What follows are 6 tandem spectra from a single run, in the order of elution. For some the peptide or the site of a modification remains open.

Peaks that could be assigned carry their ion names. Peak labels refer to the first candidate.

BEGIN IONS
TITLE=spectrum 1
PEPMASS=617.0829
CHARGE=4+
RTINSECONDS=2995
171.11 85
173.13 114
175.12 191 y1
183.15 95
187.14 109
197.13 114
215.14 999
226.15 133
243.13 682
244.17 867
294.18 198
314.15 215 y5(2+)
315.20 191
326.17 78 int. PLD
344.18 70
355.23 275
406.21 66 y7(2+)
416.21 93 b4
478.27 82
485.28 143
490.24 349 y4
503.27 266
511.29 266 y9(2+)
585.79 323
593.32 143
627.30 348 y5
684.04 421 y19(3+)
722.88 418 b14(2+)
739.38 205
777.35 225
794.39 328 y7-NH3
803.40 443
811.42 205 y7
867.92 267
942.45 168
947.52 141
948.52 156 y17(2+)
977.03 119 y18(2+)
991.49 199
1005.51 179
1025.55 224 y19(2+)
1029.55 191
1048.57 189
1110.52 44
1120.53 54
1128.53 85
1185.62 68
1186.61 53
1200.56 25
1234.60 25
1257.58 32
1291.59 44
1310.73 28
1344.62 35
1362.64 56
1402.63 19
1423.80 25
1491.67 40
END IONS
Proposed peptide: KSAEPGPQAPRPLDPLALHSMPR
Est. probability: 90%
Matched intensity: 31%; Protein's organism: Mus musculus; Measured neutral mass: 2464.302 Da

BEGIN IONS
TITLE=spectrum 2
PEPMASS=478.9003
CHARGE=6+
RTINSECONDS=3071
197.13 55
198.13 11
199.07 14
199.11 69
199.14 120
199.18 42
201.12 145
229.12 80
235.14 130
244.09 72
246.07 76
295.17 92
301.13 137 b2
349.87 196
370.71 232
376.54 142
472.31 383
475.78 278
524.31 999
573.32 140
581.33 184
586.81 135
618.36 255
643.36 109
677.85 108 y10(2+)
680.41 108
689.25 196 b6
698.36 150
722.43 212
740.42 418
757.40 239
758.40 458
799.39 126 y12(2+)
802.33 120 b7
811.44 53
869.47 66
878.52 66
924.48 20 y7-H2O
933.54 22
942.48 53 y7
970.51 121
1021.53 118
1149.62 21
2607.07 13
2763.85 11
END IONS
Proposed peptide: YHSADDILDAGLDQQQRPQYIHER
Est. probability: 90%
Matched intensity: 11%; Protein's organism: Mus musculus; Measured neutral mass: 2867.358 Da

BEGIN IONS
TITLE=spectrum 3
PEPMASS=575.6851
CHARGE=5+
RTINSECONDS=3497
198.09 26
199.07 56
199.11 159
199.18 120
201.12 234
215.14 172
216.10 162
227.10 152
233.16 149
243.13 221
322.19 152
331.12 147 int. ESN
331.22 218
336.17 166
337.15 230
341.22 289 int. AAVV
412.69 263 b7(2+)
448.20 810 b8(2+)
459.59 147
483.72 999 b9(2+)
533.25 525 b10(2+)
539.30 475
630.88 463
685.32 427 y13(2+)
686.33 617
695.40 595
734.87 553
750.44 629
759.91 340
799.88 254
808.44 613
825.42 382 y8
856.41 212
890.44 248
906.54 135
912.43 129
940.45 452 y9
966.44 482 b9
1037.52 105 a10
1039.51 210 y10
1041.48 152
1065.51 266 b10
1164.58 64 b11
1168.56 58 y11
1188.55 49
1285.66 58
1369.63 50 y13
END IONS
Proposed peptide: RHESNAEAAVVLEVSNEVDGGFSSSRK
Est. probability: 90%
Matched intensity: 41%; Protein's organism: Mus musculus; Measured neutral mass: 2873.389 Da

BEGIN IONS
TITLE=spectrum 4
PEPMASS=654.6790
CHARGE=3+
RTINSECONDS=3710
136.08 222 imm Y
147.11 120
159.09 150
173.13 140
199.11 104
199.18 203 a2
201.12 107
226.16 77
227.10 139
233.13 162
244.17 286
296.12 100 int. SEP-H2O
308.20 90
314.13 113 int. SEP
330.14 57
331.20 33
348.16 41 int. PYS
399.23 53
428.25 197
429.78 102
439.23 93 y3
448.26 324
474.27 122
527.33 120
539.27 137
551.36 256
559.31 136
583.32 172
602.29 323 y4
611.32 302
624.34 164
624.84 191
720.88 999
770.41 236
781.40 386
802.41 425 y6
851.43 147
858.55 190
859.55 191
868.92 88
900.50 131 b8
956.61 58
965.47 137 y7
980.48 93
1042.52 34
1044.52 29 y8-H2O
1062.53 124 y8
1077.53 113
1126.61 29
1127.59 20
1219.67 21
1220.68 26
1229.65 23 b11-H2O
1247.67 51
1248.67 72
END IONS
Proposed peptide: LITKDLSEPYSIYTYR
Est. probability: 90%
Matched intensity: 23%; Protein's organism: Mus musculus; Measured neutral mass: 1961.015 Da

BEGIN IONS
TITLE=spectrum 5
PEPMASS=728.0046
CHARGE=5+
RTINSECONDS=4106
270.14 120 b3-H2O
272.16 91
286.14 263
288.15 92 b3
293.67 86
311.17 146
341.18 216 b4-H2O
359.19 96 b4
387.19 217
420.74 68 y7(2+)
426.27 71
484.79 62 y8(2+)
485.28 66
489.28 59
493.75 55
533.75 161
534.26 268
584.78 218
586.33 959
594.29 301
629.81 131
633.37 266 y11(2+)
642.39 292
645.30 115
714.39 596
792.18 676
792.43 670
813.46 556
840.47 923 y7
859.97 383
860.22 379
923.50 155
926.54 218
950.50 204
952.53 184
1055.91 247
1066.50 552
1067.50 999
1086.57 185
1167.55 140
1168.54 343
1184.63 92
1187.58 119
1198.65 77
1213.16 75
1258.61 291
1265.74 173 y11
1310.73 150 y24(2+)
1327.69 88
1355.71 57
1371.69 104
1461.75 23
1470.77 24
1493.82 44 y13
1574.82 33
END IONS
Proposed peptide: SISALPVNPHPVPPRGPTDLPPMPVTKPIQMVPR
Est. probability: 60%
Measured neutral mass: 3634.987 Da

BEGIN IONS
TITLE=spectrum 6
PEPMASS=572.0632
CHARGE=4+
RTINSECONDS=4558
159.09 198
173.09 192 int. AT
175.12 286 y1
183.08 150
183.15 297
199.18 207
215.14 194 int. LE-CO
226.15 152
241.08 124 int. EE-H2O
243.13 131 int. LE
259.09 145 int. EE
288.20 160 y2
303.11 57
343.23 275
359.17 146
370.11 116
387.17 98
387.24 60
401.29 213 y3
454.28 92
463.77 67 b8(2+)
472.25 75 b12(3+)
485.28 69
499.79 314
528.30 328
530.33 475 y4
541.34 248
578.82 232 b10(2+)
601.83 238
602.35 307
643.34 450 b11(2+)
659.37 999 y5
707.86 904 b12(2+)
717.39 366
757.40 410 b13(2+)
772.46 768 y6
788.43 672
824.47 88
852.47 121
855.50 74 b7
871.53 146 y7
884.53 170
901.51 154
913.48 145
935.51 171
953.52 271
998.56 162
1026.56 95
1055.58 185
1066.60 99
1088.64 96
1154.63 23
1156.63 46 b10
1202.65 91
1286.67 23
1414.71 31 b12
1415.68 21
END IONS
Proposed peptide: KRKDVDLATEEEVLEELLR
Est. probability: 98%
Matched intensity: 49%; Protein's organism: Mus musculus; Measured neutral mass: 2284.224 Da

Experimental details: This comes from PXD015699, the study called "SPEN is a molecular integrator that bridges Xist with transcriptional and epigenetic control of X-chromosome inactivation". Sample origin: Mus musculus. Conditions of this sample: material: nuclear extract; extract: GFP-trap immunoprecipitate. Protein cleavage by trypsin. MS instrument: Q Exactive HF-X | fragmentation: HCD.